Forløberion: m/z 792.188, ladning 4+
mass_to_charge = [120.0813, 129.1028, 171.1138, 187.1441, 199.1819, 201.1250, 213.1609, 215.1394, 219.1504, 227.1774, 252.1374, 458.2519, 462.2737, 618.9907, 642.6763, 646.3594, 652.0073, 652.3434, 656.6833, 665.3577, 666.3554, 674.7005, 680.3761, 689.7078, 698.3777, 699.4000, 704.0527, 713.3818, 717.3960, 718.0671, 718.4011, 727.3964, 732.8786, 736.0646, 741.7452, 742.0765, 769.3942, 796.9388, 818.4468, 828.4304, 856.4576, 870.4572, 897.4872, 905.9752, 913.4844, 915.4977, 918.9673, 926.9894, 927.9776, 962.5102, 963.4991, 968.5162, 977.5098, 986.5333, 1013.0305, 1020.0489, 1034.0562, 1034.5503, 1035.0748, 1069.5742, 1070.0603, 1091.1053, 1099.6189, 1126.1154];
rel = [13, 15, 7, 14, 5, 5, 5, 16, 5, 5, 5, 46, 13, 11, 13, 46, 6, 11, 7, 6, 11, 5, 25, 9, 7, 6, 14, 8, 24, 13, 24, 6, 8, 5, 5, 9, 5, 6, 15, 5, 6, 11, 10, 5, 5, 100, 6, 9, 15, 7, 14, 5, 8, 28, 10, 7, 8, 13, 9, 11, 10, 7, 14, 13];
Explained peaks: 462.2737 is y4, 646.3594 is y6, 717.3960 is y7, 818.4468 is y8, 915.4977 is y9, 458.2519 is y9++, 986.5333 is y10, 1099.6189 is y11, 215.1394 is b2, 699.4000 is b6, 732.8786 is b12++, 796.9388 is b13++, 870.4572 is b14++, 927.9776 is b15++, 618.9907 is b15+++, 977.5098 is b16++, 652.0073 is b16+++, 1034.0562 is b17++, 689.7078 is b17+++, 727.3964 is b18+++, 1126.1154 is b19++, 129.1028 is y1-H2O, 897.4872 is y9-H2O, 968.5162 is y10-H2O, 918.9673 is b15-H2O++, 187.1441 is a2, 199.1819 is internal LI-CO, 213.1609 is internal VL, 227.1774 is internal LI, 120.0813 is imm F, 652.3434 is b16+++ M+1, 1034.5503 is b17++ M+1
Sequence: TLIKQDFDRAFEKFDVLLAPTAPSPAFK (90%)
Formula: C149H229N35O41
Calculated mass: 3164.6910 Da
Matched intensity: 64%
Cleavages seen: 14 of 27
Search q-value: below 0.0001
Protein: Glutamyl-tRNA(Gln) amidotransferase subunit A (gatA, A0A1M6ITT8)
Position in protein: 384-411
Order taken from the database: T1-L2, I3-D6, F7-E12, P23-S24, P25-K28

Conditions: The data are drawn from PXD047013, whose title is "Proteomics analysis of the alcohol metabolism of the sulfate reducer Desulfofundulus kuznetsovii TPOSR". Organism: Desulfofundulus sp. TPOSR. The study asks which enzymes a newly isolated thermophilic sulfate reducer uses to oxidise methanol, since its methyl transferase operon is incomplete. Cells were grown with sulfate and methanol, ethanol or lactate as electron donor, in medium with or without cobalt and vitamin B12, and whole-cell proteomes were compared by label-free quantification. The sample: strain: TPOSR (DSM 110707); genome: GCF_011393055.1; material: cells; treatment: lactate (20 mM) as electron donor; time: mid-exponential phase. Enzymatic digestion was performed using trypsin. Recorded with HCD fragmentation (instrument: Orbitrap Exploris 480).